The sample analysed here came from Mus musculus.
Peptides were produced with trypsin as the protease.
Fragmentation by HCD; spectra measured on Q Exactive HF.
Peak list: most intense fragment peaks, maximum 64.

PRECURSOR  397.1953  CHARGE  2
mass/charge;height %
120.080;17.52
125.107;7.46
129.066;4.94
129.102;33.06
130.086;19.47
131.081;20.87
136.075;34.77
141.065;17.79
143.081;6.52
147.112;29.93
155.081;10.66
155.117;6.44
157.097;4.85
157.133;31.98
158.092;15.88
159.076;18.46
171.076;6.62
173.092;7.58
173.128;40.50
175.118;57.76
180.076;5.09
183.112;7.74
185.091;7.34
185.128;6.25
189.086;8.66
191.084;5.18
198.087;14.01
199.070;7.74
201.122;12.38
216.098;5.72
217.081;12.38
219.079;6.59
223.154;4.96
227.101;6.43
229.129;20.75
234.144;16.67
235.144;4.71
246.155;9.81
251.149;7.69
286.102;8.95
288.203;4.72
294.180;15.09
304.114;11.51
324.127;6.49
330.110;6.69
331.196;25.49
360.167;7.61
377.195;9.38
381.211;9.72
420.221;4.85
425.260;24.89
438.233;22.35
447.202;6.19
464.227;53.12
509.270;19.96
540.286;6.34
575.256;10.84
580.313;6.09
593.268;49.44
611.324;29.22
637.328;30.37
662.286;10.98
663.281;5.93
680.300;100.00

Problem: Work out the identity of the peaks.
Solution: 175.118 -> y1 +R, 246.155 -> y2 +A, 377.195 -> y3 +M, 464.227 -> y4 +S, 593.268 -> y5 +E, 680.300 -> y6 +S, 201.122 -> b2 +LS, 158.092 -> y1-NH3, 229.129 -> y2-NH3, 360.167 -> y3-NH3, 447.202 -> y4-NH3, 575.256 -> y5-H2O, 662.286 -> y6-H2O, 183.112 -> b2-H2O, 173.128 -> a2, 286.102 -> internal-SES-H2O, 304.114 -> internal-SES

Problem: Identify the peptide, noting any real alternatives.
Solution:
* LSESMAR | 0.99

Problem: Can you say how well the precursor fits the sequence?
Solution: Referenced to the computed m/z of 397.1973, the error is -5.0 ppm.

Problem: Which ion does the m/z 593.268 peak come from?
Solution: The signal at m/z 593.268 is annotated y5: the last 5 residues (ESMAR), charge 1+.